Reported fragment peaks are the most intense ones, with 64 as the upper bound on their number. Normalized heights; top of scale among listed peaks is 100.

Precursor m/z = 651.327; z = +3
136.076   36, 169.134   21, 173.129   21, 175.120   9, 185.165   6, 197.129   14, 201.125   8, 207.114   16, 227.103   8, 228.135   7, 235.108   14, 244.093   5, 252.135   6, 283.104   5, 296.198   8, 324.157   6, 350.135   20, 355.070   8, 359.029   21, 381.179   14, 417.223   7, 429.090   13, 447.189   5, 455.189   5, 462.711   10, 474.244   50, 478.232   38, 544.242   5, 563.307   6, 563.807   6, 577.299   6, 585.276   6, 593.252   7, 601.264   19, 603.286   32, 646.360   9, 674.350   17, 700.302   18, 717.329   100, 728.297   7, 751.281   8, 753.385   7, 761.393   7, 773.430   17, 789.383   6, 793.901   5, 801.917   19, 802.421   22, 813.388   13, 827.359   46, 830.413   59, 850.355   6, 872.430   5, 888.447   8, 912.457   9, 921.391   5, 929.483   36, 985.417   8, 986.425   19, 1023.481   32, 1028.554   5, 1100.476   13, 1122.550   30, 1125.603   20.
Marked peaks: 717.33 [y6], 830.41 [y7], 474.24 [y4], 827.36 [b8], 478.23 [internal PPGPE], 136.08 [imm(Y)], 929.48 [y8], 1023.48 [b10], 603.29 [y5], 1122.55 [b11], 802.42 [y15^2+ 13C], 169.13 [internal PV-CO], 350.14 [b3], 1125.60 [y10], 801.92 [y15^2+], 601.26 [b6], 700.30 [y6-NH3], 207.11 [a2], 197.13 [internal PV], 235.11 [b2], 381.18 [internal ADPP], 813.39 [y7-NH3], 912.46 [y8-NH3], 175.12 [y1], 296.20 [internal PVV], 227.10 [internal PE], 228.14 [internal LN], 417.22 [y3], 753.39 [y14^2+], 563.81 [y10^2+ 13C], 563.31 [y10^2+], 252.14 [internal PPG], 324.16 [internal PEP], 577.30 [internal PGPEPV], 585.28 [y5-H2O], 244.09 [internal NE], 447.19 [b4], 544.24 [b5], 1028.55 [y9]
Best candidate: YADPPGPEPVVLNEGNQR
Conf.: confident, 99%
Also possible: -
Mods: none | Molecular formula: C85H130N24O29 | Explained intensity: 76% | Bond coverage: 14 of 17 | Protein match: Potassium voltage-gated channel subfamily A member 10 (KCNA10, Q16322) | Residues: 70-87 | Taxon: Homo sapiens | Neutral mass: 1950.959 Da

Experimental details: The sample was prepared from Homo sapiens. Fragmentation used: HCD.